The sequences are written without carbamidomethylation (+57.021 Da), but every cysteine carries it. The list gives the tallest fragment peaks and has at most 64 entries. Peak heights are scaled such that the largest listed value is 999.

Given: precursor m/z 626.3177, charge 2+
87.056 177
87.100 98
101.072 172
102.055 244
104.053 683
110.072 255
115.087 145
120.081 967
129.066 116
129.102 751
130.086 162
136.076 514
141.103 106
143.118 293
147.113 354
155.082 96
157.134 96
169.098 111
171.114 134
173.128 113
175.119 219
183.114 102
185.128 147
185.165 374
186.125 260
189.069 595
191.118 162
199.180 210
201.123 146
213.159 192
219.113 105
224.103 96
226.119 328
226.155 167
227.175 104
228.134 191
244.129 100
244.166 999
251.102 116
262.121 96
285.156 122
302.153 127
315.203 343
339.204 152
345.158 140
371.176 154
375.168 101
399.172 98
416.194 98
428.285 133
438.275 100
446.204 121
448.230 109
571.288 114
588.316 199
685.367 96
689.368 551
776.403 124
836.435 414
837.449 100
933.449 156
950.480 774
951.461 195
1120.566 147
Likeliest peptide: MGINFTCLAPK
Match probability: 99%
Modifications: only the fixed ones; Molecular formula: C55H90N14O15S2; Cleavages seen: 10 of 10; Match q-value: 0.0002; From protein: Ornithine carbamoyltransferase (argF, B0M9C8); Residues: 177-187; Organism: Anaerostipes caccae; Precursor neutral mass: 1250.621 Da
Ion assignments:
m/z 87.056: imm N
m/z 104.053: imm M
m/z 120.081: imm F
m/z 129.102: y1-H2O
m/z 130.086: y1-NH3
m/z 141.103: int. AP-CO
m/z 143.118: int. GI-CO
m/z 147.113: y1
m/z 157.134: int. LA-CO
m/z 169.098: int. AP
m/z 171.114: int. GI
m/z 185.128: int. LA
m/z 189.069: b2
m/z 226.155: y2-H2O
m/z 228.134: int. IN
m/z 244.166: y2
m/z 262.121: int. NF
m/z 285.156: int. GIN
m/z 302.153: b3
m/z 315.203: y3
m/z 345.158: int. CLA
m/z 375.168: int. TCL
m/z 399.172: b4-NH3
m/z 416.194: b4
m/z 428.285: y4
m/z 446.204: int. TCLA
m/z 571.288: y5-NH3
m/z 588.316: y5
m/z 689.368: y6
m/z 836.435: y7
m/z 933.449: y8-NH3
m/z 950.480: y8
m/z 1120.566: y10

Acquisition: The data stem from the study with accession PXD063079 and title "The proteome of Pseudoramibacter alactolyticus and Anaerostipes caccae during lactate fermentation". Species listed for the study: Anaerostipes caccae and Pseudoramibacter alactolyticus. Conditions of this sample: material: cells; time: mid-exponential phase. Protease for the digest: trypsin. The instrument in this experiment was Q Exactive; ions were fragmented by HCD.